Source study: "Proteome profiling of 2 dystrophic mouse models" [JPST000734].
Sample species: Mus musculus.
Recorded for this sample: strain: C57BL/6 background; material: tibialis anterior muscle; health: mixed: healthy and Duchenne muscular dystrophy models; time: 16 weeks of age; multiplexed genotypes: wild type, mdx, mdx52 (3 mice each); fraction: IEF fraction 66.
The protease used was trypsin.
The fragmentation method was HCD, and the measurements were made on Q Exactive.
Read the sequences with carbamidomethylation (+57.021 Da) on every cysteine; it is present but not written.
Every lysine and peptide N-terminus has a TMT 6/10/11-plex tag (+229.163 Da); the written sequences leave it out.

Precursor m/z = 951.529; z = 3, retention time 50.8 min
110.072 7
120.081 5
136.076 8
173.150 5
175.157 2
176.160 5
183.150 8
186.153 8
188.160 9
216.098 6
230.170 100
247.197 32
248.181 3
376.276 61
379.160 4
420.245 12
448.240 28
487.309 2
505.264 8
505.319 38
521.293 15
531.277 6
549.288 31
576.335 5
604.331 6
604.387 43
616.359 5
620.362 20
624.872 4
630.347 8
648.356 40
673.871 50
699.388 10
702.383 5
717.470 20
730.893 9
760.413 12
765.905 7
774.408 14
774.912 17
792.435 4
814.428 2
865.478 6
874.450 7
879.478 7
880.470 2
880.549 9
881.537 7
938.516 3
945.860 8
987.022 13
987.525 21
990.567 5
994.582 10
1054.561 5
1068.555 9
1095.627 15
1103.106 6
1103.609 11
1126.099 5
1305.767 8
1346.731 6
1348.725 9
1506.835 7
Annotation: 230.170 = whole tag, 376.276 = y1, 673.871 = b7^2+, 604.387 = y3, 648.356 = b3, 505.319 = y2, 549.288 = b2, 448.240 = b1, 987.525 = b14^2+ iso1, 620.362 = a3, 717.470 = y4, 774.912 = b10^2+ iso1, 521.293 = a2, 1095.627 = y7, 774.408 = b10^2+, 987.022 = b14^2+, 420.245 = a1, 1103.609 = y16^2+ iso1, 699.388 = int. PEKD, 994.582 = y6, 730.893 = b9^2+, 1068.555 = b15^2+, 630.347 = b3-H2O, 136.076 = imm(Y), 1305.767 = y9, 945.860 = precursor-NH3^3+, 505.264 = int. YIVE, 765.905 = b10-NH3^2+, 1506.835 = y12, 879.478 = b12^2+, 874.450 = b5, 1346.731 = b7, 216.098 = int. TN, 1103.106 = y16^2+, 531.277 = b2-H2O, 616.359 = b6^2+, 702.383 = b8^2+, 379.160 = int. TNY, 487.309 = y2-H2O, 814.428 = b11-NH3^2+
Interpretation: W[+31.9898]TVPEKDGGSPITNYIVEK [probable]
Molecular formula: C121[13C]12H209N26[15N]3O39
Monoisotopic mass: 2851.5576 Da
Share of listed intensity explained: 81%
Cleavages seen: 16 of 18
Protein match: Titin (Ttn, A2ASS6)
Protein's organism: Mus musculus
Order not fixed by the main ion series: P4-E5, P11-I12